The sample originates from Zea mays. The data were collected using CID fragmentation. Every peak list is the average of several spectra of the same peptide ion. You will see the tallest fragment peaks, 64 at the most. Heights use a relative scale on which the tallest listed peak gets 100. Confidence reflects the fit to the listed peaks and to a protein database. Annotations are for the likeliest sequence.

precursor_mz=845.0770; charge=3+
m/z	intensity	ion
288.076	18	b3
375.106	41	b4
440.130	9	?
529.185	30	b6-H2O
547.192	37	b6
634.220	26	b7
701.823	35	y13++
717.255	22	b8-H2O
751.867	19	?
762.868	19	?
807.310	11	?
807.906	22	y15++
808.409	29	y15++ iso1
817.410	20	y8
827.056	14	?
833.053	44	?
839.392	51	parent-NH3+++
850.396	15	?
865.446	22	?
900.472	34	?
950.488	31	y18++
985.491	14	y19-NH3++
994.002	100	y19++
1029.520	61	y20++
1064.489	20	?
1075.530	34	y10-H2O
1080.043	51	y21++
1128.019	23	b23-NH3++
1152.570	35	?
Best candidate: DDGSTASTALLVGDHLYVANVGDSR - probable
Intensity explained: 73%